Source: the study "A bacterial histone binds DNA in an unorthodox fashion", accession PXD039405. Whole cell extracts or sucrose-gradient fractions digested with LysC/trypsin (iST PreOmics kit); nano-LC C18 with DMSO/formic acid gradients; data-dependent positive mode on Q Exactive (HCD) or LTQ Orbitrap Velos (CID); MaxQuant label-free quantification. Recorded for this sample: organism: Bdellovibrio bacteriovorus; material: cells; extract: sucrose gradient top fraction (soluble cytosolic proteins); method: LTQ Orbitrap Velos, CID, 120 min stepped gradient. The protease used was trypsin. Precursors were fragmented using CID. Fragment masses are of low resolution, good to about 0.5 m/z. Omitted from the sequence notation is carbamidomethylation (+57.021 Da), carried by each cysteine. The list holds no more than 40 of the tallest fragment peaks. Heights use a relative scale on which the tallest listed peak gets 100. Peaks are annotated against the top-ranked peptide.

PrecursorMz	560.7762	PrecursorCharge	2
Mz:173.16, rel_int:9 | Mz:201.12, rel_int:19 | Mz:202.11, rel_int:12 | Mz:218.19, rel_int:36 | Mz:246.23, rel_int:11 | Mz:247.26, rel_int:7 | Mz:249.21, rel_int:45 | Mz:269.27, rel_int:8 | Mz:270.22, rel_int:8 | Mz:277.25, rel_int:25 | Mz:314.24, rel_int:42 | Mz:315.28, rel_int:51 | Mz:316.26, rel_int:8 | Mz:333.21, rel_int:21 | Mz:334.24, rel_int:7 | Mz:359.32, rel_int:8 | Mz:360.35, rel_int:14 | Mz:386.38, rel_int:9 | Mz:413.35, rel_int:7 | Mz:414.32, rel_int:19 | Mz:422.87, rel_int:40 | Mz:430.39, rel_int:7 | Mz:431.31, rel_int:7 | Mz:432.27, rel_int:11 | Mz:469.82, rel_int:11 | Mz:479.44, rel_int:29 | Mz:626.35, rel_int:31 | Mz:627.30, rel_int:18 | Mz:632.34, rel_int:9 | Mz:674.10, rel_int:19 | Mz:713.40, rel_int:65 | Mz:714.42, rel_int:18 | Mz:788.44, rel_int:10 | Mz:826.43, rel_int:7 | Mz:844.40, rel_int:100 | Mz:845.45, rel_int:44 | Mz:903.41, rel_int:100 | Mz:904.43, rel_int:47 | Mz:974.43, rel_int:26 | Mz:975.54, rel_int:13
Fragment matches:
201.12: y2-17
218.19: y2
249.21: a2
277.25: b2
333.21: y3
422.87: y8^2
432.27: y4
479.44: y9^2
626.35: y6
632.34: b5
713.40: y7
714.42: y7 M+1
788.44: b7
826.43: y8-18
844.40: y8
845.45: y8 M+1
903.41: b8
904.43: b8 M+1
974.43: b9
975.54: b9 M+1
Peptide call: YLMSHGVDAK (high)
Mods: none
Formula: C49H77N13O15S
Error: -0.4 ppm
Intensity explained: 71%
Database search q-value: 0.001
Protein: Aconitate hydratase (acnA, Q6MIH9)
Protein positions: 695-704
Taxon: Bdellovibrio bacteriovorus
Measured neutral mass: 1119.538 Da